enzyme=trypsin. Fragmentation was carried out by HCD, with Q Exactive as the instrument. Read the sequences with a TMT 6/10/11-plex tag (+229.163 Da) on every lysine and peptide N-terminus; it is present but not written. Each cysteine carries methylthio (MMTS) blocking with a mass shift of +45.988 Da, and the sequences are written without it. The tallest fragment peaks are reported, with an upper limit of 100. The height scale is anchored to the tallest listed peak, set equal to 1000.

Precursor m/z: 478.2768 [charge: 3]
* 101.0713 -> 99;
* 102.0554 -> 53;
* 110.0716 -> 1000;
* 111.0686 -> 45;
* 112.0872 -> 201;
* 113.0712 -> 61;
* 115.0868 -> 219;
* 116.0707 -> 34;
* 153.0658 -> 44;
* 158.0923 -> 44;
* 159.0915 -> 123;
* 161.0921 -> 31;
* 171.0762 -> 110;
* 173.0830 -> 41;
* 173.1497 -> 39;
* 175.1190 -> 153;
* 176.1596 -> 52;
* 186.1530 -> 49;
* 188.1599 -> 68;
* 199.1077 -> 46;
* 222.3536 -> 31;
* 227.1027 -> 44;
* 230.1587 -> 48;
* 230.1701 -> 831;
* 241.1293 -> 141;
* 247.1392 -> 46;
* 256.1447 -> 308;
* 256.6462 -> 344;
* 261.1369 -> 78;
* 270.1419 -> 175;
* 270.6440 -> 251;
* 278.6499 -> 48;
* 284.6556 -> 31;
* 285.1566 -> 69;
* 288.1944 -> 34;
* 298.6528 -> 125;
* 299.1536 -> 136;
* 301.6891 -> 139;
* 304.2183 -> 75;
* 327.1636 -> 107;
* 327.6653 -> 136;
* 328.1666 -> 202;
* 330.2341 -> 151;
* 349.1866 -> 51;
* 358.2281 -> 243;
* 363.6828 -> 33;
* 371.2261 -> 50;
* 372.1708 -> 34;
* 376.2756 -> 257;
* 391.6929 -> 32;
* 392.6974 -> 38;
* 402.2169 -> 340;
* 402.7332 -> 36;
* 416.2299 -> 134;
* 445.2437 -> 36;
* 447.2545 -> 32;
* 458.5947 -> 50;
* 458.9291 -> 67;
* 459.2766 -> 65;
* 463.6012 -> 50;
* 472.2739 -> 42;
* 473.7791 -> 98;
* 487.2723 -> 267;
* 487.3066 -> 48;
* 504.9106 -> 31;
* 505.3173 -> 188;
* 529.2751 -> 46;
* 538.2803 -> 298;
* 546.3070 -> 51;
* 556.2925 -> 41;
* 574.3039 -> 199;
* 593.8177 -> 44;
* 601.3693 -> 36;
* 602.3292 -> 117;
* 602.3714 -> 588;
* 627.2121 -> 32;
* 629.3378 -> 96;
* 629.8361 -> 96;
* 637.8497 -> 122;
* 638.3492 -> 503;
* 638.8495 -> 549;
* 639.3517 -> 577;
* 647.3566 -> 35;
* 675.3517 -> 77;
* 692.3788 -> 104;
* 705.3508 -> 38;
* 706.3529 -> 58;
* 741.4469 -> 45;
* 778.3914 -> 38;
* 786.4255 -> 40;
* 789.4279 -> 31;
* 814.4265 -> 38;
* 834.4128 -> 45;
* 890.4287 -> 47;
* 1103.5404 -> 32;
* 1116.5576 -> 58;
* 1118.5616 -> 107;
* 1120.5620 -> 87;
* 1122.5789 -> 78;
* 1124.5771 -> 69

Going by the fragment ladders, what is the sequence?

The precursor appears at m/z 478.2768 with charge 3+; its neutral mass is 1431.809 Da.

y-ion ladder, read starting at the C-terminus, from H2O plus a proton (19.018):
y1 376.2756: +357.2578 = K(+229.16)
y2 505.3173: +129.0417 = E
y3 602.3714: +97.0541 = P
From the final y ion to the full peptide (MH+): 830.44 = a gap that this step does not resolve

b ions, from the N-terminus, starting at a proton (1.007):
b1 358.2281: +357.2208 = Q with the terminal +229.16
b2 487.2723: +129.0442 = E
b3 574.3039: +87.0316 = S
b4 675.3517: +101.0478 = T

The complement of y 602.3714 lies 156.10 from b 675.3517: R

Matched to QESTRPEK, 1431.809 Da calc.

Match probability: 99%
Peak assignments: [(376.28, "y1"), (505.32, "y2"), (602.37, "y3"), (301.69, "y3++"), (473.78, "y6++"), (358.23, "b1"), (487.27, "b2"), (574.30, "b3"), (675.35, "b4"), (416.23, "b5++"), (529.28, "b7++"), (487.31, "y2-H2O"), (741.45, "y4-NH3"), (371.23, "y4-NH3++"), (556.29, "b3-H2O"), (814.43, "b5-NH3"), (330.23, "a1"), (459.28, "a2"), (546.31, "a3"), (647.36, "a4"), (472.27, "precursor-H2O+++"), (101.07, "imm. Q"), (102.06, "imm. E"), (112.09, "imm. R-NH3"), (230.17, "cleaved tag")]